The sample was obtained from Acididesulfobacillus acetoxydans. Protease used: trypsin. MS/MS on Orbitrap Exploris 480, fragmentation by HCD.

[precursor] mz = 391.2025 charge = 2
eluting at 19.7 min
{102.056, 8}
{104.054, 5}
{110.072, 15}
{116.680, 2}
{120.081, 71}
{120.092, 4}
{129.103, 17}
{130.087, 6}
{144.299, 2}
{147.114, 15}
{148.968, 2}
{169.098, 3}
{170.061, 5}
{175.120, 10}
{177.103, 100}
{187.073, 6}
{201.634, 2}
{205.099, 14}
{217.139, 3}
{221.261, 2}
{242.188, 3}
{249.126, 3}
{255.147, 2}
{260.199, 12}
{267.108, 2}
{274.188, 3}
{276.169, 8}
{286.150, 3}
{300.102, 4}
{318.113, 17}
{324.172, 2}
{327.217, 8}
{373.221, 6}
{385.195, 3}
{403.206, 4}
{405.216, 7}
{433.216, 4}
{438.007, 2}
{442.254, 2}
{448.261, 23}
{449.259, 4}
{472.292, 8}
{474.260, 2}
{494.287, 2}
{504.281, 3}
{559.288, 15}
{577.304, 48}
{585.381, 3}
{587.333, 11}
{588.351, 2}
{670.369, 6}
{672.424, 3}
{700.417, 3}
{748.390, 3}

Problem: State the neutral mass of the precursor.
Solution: With 1.00728 as the proton mass, (m/z − 1.00728) × 2 = 780.390 Da.

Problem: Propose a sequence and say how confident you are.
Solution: GFEGMIK (confidence 85%)

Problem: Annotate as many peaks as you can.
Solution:
| m/z | ion |
|---|---|
| 102.06 | Imm-E |
| 104.05 | Imm-M |
| 120.08 | Imm-F |
| 129.10 | y1-H2O |
| 130.09 | y1-NH3 |
| 147.11 | y1 |
| 177.10 | a2 |
| 187.07 | int. EG |
| 205.10 | b2 |
| 242.19 | y2-H2O |
| 260.20 | y2 |
| 300.10 | int. EGM-H2O |
| 318.11 | int. EGM |
| 448.26 | y4 |
| 577.30 | y5 |
Apparently also in the isolation window: RLGPYLVTPR, 3+, precursor 391.24. Ions: y1 175.12, b3 327.22, y3 373.22, y4 472.29, b5 587.33, b6 700.42